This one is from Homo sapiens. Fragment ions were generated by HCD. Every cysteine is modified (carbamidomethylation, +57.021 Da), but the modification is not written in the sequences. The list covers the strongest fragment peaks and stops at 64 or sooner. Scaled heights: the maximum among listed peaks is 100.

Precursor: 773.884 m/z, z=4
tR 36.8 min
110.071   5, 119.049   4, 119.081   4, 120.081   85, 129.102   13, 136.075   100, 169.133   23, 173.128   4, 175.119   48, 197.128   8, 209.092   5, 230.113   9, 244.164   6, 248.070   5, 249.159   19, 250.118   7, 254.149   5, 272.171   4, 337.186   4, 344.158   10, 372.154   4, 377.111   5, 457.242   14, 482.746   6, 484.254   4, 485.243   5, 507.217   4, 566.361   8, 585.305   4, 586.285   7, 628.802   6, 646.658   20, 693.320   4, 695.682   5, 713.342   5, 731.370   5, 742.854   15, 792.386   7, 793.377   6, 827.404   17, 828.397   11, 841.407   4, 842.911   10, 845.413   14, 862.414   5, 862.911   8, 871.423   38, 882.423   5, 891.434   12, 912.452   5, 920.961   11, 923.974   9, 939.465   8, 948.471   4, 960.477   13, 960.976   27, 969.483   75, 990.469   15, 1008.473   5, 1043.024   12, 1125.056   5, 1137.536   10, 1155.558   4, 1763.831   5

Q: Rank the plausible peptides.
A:
1. QPYITQNYFPVGTVVEYECRPGYRR: 0.99

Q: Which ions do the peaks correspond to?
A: 120.081 Imm-F, 136.075 Imm-Y, 169.133 int PV-CO, 175.119 y1, 197.128 int PV, 209.092 b2-NH3, 230.113 int TQ, 254.149 int PVG, 344.158 int TQN, 372.154 b3-NH3, 457.242 int ITQN, 482.746 y7^2, 484.254 b4-H2O, 485.243 b4-NH3, 507.217 int TQNY, 585.305 b5-H2O, 586.285 b5-NH3, 628.802 y9^2, 646.658 y16^3, 693.320 y10^2, 695.682 y17^3, 731.370 b6, 742.854 y11^2, 792.386 y12^2, 827.404 b7-H2O, 842.911 y13^2, 845.413 b7, 862.414 y14-H2O^2, 862.911 y14-NH3^2, 871.423 y14^2, 912.452 y15-NH3^2, 920.961 y15^2, 960.477 y16-H2O^2, 960.976 y16-NH3^2, 969.483 y16^2, 990.469 b8-H2O, 1008.473 b8, 1043.024 y17^2, 1137.536 b9-H2O

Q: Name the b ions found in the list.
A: b6, b7 and b8.

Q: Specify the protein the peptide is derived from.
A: Complement decay-accelerating factor (CD55, P08174), residues 111 to 135.